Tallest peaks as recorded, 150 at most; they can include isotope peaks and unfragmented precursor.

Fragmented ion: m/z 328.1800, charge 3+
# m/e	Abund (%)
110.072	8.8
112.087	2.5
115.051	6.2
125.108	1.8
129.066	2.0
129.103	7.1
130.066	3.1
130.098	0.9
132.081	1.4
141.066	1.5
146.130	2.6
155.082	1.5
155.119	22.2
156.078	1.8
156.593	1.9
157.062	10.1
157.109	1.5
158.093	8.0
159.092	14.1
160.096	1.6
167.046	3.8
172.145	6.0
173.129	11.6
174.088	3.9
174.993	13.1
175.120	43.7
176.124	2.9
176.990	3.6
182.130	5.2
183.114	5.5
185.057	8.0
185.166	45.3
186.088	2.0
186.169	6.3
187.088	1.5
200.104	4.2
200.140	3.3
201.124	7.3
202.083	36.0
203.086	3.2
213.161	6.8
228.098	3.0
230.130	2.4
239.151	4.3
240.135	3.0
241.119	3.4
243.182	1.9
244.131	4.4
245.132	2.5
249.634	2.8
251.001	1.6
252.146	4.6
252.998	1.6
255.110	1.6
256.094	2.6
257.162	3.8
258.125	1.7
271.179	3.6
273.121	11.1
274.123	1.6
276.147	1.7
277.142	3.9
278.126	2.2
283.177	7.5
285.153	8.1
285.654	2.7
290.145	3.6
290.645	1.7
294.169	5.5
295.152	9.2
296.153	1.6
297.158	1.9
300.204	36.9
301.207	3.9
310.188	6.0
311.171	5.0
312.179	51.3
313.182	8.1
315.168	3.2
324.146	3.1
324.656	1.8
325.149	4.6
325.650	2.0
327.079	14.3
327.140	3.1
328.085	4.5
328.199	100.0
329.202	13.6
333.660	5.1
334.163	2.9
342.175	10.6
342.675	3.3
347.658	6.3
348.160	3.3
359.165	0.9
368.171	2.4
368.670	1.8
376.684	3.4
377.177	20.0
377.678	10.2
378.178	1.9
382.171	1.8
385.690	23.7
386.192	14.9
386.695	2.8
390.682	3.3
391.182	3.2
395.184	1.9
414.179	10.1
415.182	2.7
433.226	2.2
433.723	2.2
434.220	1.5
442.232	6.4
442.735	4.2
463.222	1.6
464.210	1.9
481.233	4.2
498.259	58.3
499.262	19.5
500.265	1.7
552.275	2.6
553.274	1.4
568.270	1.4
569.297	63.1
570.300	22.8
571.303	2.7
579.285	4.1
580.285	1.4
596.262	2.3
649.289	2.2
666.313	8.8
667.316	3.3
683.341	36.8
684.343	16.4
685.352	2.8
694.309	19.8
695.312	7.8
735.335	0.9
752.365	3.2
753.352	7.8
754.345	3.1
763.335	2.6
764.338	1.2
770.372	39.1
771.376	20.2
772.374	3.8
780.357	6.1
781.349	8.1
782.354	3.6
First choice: VLSNAWHR
Assignment confidence: 99%
Alternative assignments: n/a
Modifications: none
Elemental formula: C44H67N15O11
Calculated mass: 981.5144 Da
Precursor mass error: +3.8 ppm
Explained intensity: 62%
Cleavages seen: 7 of 7
Source protein: Sulfite oxidase, mitochondrial (SUOX, P51687)
Location: 531-538
Protein's organism: Homo sapiens
Precursor neutral mass: 981.518 Da
Residues whose order the peaks leave open: none
Identified fragments: y(4) at 569.297; y(3) at 498.259; y(2) at 312.179; a(2) at 185.166; y(1) at 175.120; y(6) at 770.372; y(5) at 683.341; int. SN at 202.083; y(6)²⁺ at 385.690; y(4)+i at 570.300; y(6)+i at 771.376; y(6)-NH3²⁺ at 377.177; y(3)+i at 499.262; y(5)+i at 684.343; y(6)²⁺+i at 386.192; immonium W at 159.092; int. LS-CO at 173.129; int. SNA at 273.121; y(5)²⁺ at 342.175; y(6)-NH3²⁺+i at 377.678; y(2)-NH3 at 295.152; y(5)-NH3 at 666.313; immonium H at 110.072; y(4)²⁺ at 285.153; y(2)+i at 313.182; y(1)-NH3 at 158.093; y(6)-NH3 at 753.352; int. LS at 201.124; b(2) at 213.161; y(7)²⁺ at 442.232; a(2)+i at 186.169; y(2)-H2O at 294.169; int. LS-H2O at 183.114; y(5)-NH3²⁺ at 333.660; y(3)-NH3 at 481.233; y(7)²⁺+i at 442.735; int. SN-CO at 174.088; y(6)+2i at 772.374; y(6)-H2O²⁺ at 376.684; y(3)-NH3²⁺ at 241.119; y(5)²⁺+i at 342.675; y(5)-NH3+i at 667.316; int. SN+i at 203.086; int. LSN at 315.168; y(6)-H2O at 752.365; int. WH at 324.146; y(5)-NH3²⁺+i at 334.163; y(1)+i at 176.124; y(5)+2i at 685.352; y(6)²⁺+2i at 386.695; y(3)²⁺ at 249.634; y(4)²⁺+i at 285.654; y(4)+2i at 571.303; y(4)-NH3 at 552.275; immonium R-NH3 at 112.087; int. AW-CO at 230.130; y(7)-H2O²⁺ at 433.226; int. NA at 186.088; y(6)-NH3²⁺+2i at 378.178; int. AWH at 395.184; y(2)²⁺ at 156.593; int. LSN-H2O at 297.158; y(3)+2i at 500.265; int. AW at 258.125; int. SNA-H2O at 255.110; int. WH-CO at 296.153; int. SNA+i at 274.123; immonium W+i at 160.096; y(1)-H2O at 157.109; y(4)-NH3+i at 553.274

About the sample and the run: Source organism: Homo sapiens. The experiment used HCD for fragmentation.